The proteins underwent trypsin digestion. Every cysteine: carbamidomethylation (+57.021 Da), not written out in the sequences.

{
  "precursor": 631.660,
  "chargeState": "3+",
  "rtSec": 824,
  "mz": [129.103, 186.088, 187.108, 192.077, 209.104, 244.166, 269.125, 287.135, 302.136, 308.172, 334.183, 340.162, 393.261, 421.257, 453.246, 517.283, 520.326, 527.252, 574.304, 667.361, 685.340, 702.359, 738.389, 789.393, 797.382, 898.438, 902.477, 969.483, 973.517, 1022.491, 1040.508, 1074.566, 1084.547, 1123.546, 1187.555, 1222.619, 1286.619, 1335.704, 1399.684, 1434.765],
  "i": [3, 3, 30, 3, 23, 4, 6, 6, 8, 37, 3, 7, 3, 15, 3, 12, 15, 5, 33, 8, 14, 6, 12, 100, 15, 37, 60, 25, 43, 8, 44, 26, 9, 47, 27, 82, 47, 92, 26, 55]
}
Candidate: AHVIVM(+15.99)AATNRPNSIDPA, probability 0.99
Modified residues: oxidation on M6
Bonds covered: 8 of 17
Cleavage: one end was not made by the enzyme
Order not shown by the fragments: A1-H2, T9-I15, P17-A18
Fragment assignments: {"y2": 187.11, "y3": 302.14, "y10": 1084.55, "b2": 209.10, "b3": 308.17, "b4": 421.26, "b5": 520.33, "b6": 667.36, "b6(2+)": 334.18, "a4": 393.26, "int. ATN-H2O": 269.13, "int. ATN": 287.14}